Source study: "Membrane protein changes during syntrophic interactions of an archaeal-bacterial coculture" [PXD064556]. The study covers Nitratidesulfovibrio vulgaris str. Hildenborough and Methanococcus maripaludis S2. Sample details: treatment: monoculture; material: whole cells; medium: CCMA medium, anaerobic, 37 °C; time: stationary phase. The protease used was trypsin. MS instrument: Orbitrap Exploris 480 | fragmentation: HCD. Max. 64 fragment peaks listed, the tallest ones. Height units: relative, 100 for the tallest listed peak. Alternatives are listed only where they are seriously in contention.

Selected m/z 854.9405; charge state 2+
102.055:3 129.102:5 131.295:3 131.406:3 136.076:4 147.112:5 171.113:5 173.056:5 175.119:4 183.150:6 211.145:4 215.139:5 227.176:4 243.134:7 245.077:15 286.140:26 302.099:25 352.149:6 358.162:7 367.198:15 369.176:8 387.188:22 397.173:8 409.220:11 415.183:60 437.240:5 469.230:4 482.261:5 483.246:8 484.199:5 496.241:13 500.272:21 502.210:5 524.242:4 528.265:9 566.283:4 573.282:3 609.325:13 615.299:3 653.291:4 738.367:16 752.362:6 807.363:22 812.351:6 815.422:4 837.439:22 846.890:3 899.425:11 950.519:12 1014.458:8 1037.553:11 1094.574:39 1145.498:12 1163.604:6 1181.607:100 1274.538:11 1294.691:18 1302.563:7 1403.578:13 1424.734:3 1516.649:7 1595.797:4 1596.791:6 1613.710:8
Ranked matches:
#1 IGDEISGSIVELEGYK, 0.99
Precursor error: +5.7 ppm | Share of listed intensity explained: 69% | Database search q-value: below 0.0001 | Source protein: Small ribosomal subunit protein eS6 (rps6e, Q6LXY7) | Location: 30-45 | Observed mass: 1707.866 Da | Order not fixed by the main ion series: I1-G2, G14-Y15
Fragment annotation:
102.055,immonium E
129.102,y1-H2O
136.076,immonium Y
147.112,y1
171.113,b2
173.056,internal GD
215.139,internal EI-CO
243.134,internal EI
245.077,internal DE
286.140,b3
302.099,internal GDE
358.162,internal DEI
367.198,y3
387.188,a4
397.173,b4-H2O
415.183,b4
496.241,y4
500.272,a5
528.265,b5
609.325,y5
615.299,b6
738.367,y6
837.439,y7
950.519,y8
1037.553,y9
1094.574,y10
1163.604,y11-H2O
1181.607,y11
1294.691,y12